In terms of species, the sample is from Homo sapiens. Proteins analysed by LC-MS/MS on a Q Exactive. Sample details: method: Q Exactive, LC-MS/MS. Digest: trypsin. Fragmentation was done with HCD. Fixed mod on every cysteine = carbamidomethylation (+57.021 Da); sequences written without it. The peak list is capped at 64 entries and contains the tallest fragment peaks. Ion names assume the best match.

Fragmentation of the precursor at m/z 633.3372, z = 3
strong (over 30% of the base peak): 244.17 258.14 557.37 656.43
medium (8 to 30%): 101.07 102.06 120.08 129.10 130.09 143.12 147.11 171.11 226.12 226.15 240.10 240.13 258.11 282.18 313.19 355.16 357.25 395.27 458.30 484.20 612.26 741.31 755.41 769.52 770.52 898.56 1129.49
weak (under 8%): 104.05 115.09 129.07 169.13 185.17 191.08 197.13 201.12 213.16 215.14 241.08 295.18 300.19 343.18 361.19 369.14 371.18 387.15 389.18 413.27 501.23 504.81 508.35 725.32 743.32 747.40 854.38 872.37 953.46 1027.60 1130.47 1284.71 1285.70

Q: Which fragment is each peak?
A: 147.11 -> y1 +K, 244.17 -> y2 +P, 357.25 -> y3 +I, 458.30 -> y4 +T, 557.37 -> y5 +V, 656.43 -> y6 +V, 769.52 -> y7 +L, 898.56 -> y8 +E, 1284.71 -> y11 +EEQ, 755.41 -> y13 2+ +PQ, 171.11 -> b2 +VA, 258.14 -> b3 +S, 389.18 -> b4 +M, 1129.49 -> b10, 129.10 -> y1-H2O, 130.09 -> y1-NH3, 226.15 -> y2-H2O, 504.81 -> y9-H2O 2+, 240.13 -> b3-H2O, 371.18 -> b4-H2O, 854.38 -> b8-H2O, 143.12 -> a2, 361.19 -> a4, 185.17 -> internal LV-CO, 197.13 -> internal TI-H2O, 201.12 -> internal VT, 213.16 -> internal LV, 215.14 -> internal TI, 226.12 -> internal PQ, 240.10 -> internal QE-H2O, 258.11 -> internal QE, 282.18 -> internal VVT-H2O, 300.19 -> internal VVT, 355.16 -> internal PQE, 369.14 -> internal QEE-H2O, 387.15 -> internal QEE, 413.27 -> internal LVVT, 484.20 -> internal PQEE, 612.26 -> internal PQEEQ, 741.31 -> internal PQEEQE, 101.07 -> imm. Q, 102.06 -> imm. E, 104.05 -> imm. M

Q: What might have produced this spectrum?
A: VASMPQEEQELVVTIPK (high)

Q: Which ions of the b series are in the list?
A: b2, b3, b4 and b10.